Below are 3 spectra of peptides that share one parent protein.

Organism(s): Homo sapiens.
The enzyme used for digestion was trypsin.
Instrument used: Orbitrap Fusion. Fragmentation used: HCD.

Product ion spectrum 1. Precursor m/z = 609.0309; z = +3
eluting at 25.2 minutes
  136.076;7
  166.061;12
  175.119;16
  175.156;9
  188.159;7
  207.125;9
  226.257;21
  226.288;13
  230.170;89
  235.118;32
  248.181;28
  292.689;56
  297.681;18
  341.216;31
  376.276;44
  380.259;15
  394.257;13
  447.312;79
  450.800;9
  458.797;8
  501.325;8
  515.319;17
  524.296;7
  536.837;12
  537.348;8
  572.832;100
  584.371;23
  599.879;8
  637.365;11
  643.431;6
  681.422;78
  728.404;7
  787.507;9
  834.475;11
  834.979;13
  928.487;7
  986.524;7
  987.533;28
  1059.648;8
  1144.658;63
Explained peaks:
m/z 207.125: internal-PH-CO
m/z 230.170: intact tag
m/z 235.118: internal-PH
m/z 292.689: y3^2+
m/z 341.216: y4^2+
m/z 376.276: y1
m/z 394.257: b3^2+
m/z 447.312: y2
m/z 450.800: b4^2+
m/z 515.319: b5^2+
m/z 572.832: b6^2+
m/z 584.371: y3
m/z 681.422: y4
m/z 787.507: b3
m/z 1144.658: b6
Likeliest peptide: [TMT6plex]-AK[TMT6plex]ELEDPHAK[TMT6plex]
Conf.: 99%

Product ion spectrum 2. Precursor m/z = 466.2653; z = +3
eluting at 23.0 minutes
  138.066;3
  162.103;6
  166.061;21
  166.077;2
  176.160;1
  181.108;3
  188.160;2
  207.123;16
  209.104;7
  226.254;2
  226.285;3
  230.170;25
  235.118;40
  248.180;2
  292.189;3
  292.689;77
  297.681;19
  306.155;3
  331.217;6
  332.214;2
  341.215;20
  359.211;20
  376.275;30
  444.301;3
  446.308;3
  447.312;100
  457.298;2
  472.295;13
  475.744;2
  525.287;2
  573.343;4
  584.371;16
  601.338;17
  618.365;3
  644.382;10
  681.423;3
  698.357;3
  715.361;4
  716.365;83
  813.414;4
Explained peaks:
m/z 181.108: internal-HA-CO
m/z 207.123: internal-PH-CO
m/z 209.104: internal-HA
m/z 230.170: intact tag
m/z 235.118: internal-PH
m/z 292.689: y3^2+
m/z 306.155: internal-PHA
m/z 331.217: a1
m/z 341.215: y4^2+
m/z 359.211: b1
m/z 376.275: y1
m/z 444.301: a2
m/z 447.312: y2
m/z 472.295: b2
m/z 475.744: b6^2+
m/z 573.343: a3
m/z 584.371: y3
m/z 601.338: b3
m/z 681.423: y4
m/z 698.357: b4-H2O
m/z 716.365: b4
m/z 813.414: b5
Likeliest peptide: [TMT6plex]-ELEDPHAK[TMT6plex]
Conf.: 99%

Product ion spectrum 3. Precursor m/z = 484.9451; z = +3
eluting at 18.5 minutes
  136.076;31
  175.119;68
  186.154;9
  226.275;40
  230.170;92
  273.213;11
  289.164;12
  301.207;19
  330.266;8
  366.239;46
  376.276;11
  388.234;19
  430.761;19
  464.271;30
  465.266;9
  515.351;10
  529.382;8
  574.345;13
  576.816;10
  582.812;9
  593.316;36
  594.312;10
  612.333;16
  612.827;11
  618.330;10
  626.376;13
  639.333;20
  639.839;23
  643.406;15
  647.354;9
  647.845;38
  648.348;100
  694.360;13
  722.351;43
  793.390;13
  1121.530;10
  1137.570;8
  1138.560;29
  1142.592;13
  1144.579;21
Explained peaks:
m/z 136.076: Imm-Y
m/z 175.119: y1
m/z 230.170: intact tag
m/z 273.213: a1
m/z 301.207: b1
m/z 366.239: y4^2+
m/z 430.761: y5^2+
m/z 464.271: b2
m/z 515.351: y2-NH3
m/z 576.816: y7^2+
m/z 593.316: b3
m/z 643.406: y3-NH3
m/z 694.360: a4
m/z 722.351: b4
m/z 793.390: b5
Likeliest peptide: [TMT6plex]-AYEEAQK[TMT6plex]R
Conf.: 99%

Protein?
Pre-mRNA-splicing factor ATP-dependent RNA helicase DHX16 (DHX16, O60231).

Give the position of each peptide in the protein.
AYEEAQKR (204-211), AKELEDPHAK (1018-1027), ELEDPHAK (1020-1027).

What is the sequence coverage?
Sequence coverage: 18/1041 residues, 2%.